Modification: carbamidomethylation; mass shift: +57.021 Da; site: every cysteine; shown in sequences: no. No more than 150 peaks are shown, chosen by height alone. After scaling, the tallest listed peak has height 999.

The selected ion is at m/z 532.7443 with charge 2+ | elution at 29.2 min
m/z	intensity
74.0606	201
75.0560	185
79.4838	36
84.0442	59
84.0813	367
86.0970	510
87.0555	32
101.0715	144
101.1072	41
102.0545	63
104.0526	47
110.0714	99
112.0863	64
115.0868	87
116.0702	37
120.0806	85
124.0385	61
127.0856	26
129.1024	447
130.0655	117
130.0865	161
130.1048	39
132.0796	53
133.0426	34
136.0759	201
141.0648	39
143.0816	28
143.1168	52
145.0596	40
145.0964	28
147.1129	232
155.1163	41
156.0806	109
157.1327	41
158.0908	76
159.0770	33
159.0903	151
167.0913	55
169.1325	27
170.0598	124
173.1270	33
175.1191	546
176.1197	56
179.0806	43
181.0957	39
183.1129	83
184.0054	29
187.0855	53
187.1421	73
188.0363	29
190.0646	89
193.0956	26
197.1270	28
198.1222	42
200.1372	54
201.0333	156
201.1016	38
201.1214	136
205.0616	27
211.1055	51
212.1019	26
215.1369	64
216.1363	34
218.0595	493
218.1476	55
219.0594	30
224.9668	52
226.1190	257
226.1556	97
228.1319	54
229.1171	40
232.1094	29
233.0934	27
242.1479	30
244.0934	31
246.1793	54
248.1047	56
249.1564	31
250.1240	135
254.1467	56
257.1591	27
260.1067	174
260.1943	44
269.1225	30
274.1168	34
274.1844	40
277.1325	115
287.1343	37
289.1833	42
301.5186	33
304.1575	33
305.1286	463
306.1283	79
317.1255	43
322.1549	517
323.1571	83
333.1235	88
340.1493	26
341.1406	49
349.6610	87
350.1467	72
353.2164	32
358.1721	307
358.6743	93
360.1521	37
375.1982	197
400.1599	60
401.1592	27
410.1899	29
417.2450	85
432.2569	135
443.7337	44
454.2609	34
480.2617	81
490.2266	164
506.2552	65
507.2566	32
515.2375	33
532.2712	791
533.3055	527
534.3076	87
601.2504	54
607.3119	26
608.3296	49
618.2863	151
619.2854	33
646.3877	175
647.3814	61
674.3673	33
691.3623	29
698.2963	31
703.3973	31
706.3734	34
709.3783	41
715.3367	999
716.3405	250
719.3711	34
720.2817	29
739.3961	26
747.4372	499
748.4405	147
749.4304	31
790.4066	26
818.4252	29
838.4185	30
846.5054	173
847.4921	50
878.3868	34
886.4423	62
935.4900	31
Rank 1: WYPQDAER (confident, 99%)
PTMs: none | Chemical formula: C48H65N13O15 | Monoisotopic mass: 1063.4723 Da | Intensity explained: 28% | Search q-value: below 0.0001 | Order not fixed by the main ion series: W1-Y2
Explained peaks: 84.0442 = E-H2O immonium | 101.0715 = Q immonium | 102.0545 = E immonium | 112.0863 = R-NH3 immonium | 136.0759 = Y immonium | 158.0908 = y1-NH3 | 159.0903 = W immonium | 175.1191 = y1 | 287.1343 = y2-NH3 | 304.1575 = y2 | 322.1549 = a2 | 323.1571 = a2 13C | 349.6610 = y6-NH3 2+ | 350.1467 = b2 | 358.1721 = y6 2+ | 358.6743 = y6 2+ 13C | 375.1982 = y3 | 490.2266 = y4 | 601.2504 = y5-NH3 | 618.2863 = y5 | 619.2854 = y5 13C | 715.3367 = y6 | 716.3405 = y6 13C
Further peaks fit a co-eluting peptide: GCVTITGTVR, charge 2, m/z 532.28; its peaks: 218.0595 = b2 | 317.1255 = b3 | 432.2569 = y4 | 533.3055 = y5 | 646.3877 = y6 | 747.4372 = y7 | 846.5054 = y8

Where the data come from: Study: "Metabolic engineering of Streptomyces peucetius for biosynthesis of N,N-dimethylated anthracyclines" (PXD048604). Sampled organism(s): Streptomyces peucetius subsp. caesius. The protease used was trypsin. Peptides were fragmented with HCD and the spectra were recorded on Q Exactive HF.